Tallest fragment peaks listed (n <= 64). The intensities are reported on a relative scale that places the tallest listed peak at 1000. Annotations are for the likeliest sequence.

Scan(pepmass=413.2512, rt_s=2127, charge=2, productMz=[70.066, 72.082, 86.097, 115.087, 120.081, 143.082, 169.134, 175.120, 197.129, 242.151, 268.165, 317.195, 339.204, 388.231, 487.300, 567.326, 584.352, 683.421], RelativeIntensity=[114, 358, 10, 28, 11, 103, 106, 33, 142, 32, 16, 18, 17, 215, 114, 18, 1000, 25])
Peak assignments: 175.120 (y1+), 317.195 (y3+), 388.231 (y4+), 487.300 (y5+), 584.352 (y6+), 683.421 (y7+), 143.082 (b2+), 242.151 (b3+), 339.204 (b4+), 567.326 (y6-NH3+), 115.087 (a2+), 169.134 (internal-VP-CO), 197.129 (internal-VP), 268.165 (internal-AVP), 70.066 (imm. P), 72.082 (imm. V)
Best match: AAVPVAAAR
Posterior probability: 99%
Not ruled out: -
Mods: none
Elemental formula: C36H64N12O10
Precursor mass error: +1.2 ppm
Explained intensity: 99%
Cleavages seen: 6 of 8

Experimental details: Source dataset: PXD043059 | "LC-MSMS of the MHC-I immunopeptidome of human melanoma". Sample origin: Homo sapiens. Sample details: extract: MHC class I immunoprecipitated peptides. No protease was used to prepare these peptides. Acquisition instrument: orbitrap.